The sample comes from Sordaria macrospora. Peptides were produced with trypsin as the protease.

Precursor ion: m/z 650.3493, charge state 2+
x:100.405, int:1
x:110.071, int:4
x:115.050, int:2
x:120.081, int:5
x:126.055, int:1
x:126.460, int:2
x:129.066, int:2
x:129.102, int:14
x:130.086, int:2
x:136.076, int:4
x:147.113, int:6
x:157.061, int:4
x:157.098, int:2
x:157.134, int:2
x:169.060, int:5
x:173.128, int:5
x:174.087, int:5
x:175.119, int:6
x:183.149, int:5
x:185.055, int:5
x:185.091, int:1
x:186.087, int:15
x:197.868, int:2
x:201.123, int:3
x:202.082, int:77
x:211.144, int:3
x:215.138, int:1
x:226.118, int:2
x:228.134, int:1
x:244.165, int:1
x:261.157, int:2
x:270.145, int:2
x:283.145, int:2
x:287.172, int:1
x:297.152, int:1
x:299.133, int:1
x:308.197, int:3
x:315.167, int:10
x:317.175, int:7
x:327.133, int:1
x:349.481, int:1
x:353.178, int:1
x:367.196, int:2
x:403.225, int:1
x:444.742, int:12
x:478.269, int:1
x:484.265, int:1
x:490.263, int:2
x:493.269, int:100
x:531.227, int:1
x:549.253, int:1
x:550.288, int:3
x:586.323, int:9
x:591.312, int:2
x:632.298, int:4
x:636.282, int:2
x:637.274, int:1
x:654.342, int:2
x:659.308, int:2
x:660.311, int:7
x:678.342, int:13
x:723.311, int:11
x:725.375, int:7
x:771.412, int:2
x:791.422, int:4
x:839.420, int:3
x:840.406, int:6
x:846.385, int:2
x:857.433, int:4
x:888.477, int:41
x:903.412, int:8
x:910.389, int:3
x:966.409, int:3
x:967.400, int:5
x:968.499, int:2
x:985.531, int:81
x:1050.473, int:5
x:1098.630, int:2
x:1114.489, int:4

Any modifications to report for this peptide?
Negative.

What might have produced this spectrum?
SNLPPLSTSAANK, high

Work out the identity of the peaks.
* 147.113 = y1
* 261.157 = y2
* 403.225 = y4
* 490.263 = y5
* 591.312 = y6
* 678.342 = y7
* 791.422 = y8
* 888.477 = y9
* 444.742 = y9++
* 985.531 = y10
* 493.269 = y10++
* 1098.630 = y11
* 202.082 = b2
* 315.167 = b3
* 968.499 = b10
* 129.102 = y1-H2O
* 130.086 = y1-NH3
* 484.265 = y10-H2O++
* 185.055 = b2-NH3
* 297.152 = b3-H2O
* 174.087 = a2
* 287.172 = a3
* 173.128 = internal-LS-CO
* 183.149 = internal-LP-CO
* 186.087 = internal-AN
* 201.123 = internal-LS
* 211.144 = internal-LP
* 228.134 = internal-NL
* 308.197 = internal-LPP